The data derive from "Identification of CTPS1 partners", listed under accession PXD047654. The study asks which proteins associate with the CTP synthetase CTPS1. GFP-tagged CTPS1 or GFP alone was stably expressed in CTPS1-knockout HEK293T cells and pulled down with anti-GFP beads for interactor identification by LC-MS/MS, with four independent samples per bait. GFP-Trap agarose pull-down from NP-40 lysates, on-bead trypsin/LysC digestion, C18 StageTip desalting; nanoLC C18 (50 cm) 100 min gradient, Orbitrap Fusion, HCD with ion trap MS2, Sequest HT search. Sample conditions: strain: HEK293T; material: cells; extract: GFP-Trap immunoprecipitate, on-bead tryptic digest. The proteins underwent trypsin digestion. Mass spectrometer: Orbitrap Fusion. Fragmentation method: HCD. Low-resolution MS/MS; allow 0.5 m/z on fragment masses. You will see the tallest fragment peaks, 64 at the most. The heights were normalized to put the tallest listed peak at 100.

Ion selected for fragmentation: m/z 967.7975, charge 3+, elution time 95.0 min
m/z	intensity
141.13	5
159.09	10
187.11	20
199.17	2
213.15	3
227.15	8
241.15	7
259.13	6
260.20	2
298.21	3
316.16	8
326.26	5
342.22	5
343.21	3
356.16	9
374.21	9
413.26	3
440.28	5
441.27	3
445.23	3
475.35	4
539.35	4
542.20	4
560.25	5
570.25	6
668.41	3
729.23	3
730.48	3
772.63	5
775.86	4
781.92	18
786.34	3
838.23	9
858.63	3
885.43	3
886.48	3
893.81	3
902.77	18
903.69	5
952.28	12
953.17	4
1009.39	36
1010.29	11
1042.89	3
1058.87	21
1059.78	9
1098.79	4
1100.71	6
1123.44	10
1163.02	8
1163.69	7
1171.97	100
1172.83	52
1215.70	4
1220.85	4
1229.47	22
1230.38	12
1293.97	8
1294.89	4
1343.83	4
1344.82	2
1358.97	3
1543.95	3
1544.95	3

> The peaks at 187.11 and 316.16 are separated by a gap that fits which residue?
Difference 129.05, in line with glutamate (E) (residue mass 129.04).

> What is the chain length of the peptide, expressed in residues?
Number of residues: 25.

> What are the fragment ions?
374.21 = y3, 475.35 = y4, 730.48 = y6, 858.63 = y7, 1100.71 = y9, 1215.70 = y10, 1343.83 = y11, 729.23 = y12^2, 1543.95 = y13, 772.63 = y13^2, 838.23 = y14^2, 902.77 = y15^2, 952.28 = y16^2, 1009.39 = y17^2, 1058.87 = y18^2, 1123.44 = y19^2, 1171.97 = y20^2, 1229.47 = y21^2, 1293.97 = y22^2, 187.11 = b2, 316.16 = b3, 445.23 = b4, 560.25 = b5, 786.34 = b7, 885.43 = b8, 356.16 = y3-18, 298.21 = b3-18, 542.20 = b5-18, 159.09 = a2, 1344.82 = y11+i, 1544.95 = y13+i

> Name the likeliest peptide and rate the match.
GEEEDPEVNVEMSLQDEIQRVTNIK
Match confidence: 0.99

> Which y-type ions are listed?
y3, y4, y6, y7, y9, y10, y11, y12, y13, y14, y15, y16, y17, y18, y19, y20, y21 and y22.

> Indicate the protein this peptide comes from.
WD repeat-containing protein 3 (WDR3, Q9UNX4), residues 336 to 360.

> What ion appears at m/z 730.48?
That's y6 at m/z 730.48, in other words the last 6 residues (RVTNIK), charge 1+.

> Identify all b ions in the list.
b2, b3, b4, b5, b7 and b8.